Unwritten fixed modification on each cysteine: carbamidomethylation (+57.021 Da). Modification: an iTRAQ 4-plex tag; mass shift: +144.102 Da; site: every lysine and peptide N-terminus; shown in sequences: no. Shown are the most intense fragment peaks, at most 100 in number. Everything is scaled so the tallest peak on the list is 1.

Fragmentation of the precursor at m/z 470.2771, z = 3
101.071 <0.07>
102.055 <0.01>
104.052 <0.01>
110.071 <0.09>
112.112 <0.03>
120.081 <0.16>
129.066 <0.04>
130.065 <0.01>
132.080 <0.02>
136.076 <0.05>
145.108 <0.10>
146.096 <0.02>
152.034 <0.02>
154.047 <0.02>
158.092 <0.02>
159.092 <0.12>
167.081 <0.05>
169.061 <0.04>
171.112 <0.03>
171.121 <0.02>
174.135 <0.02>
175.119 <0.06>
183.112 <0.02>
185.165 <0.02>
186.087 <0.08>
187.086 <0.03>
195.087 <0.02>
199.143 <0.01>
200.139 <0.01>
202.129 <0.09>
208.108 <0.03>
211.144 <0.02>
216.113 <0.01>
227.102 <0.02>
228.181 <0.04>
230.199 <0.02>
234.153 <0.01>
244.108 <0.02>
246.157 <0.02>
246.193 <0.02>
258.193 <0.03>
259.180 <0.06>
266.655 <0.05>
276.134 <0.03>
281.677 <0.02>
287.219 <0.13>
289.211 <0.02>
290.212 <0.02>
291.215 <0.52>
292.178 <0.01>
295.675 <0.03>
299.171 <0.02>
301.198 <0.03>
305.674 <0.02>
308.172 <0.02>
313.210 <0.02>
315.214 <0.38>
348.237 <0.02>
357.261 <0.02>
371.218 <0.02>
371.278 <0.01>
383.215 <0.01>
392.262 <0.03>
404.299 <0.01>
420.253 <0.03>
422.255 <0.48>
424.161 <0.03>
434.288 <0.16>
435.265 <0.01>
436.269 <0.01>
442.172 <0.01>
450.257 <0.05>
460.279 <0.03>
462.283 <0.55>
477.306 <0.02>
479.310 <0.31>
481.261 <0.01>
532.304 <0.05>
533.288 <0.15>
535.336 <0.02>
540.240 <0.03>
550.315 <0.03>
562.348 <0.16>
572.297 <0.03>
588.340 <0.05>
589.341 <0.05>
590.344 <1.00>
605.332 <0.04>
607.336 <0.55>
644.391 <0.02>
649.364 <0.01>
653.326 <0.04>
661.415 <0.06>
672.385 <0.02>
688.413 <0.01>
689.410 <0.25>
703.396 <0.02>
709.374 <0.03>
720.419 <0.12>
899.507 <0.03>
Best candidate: GIFQVLGQMK - 0.99
Precursor mass error: -4.0 ppm
Share of listed intensity explained: 70%
Cleavages seen: 9 of 9
Source protein: T-complex protein 11 (Tcp11, Q01755)
Species: Mus musculus
Identified fragments:
b(4): 590.344
y(4): 607.336
b(3): 462.283
y(1): 291.215
y(2): 422.255
b(2): 315.214
b(5): 689.410
a(4): 562.348
imm F: 120.081
a(3): 434.288
y(3)-NH3: 533.288
a(2): 287.219
y(5): 720.419
whole tag: 145.108
b(1): 202.129
int. GQ: 186.087
imm Q: 101.071
a(5): 661.415
y(3)-H2O: 532.304
y(3): 550.315
int. FQ: 276.134
int. LG: 171.112
int. GQ-CO: 158.092
b(5)-NH3: 672.385
y(5)-NH3: 703.396
int. LGQ: 299.171
a(1): 174.135
imm M: 104.052

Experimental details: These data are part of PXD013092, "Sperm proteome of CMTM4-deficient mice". Species sampled: Mus musculus. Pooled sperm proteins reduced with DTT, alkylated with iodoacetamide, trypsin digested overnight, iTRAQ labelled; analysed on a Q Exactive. Sample details: material: sperm; itraq mix: Cmtm4 knockout and wild type. Proteins were cut into peptides with trypsin. Analysis was carried out on Q Exactive.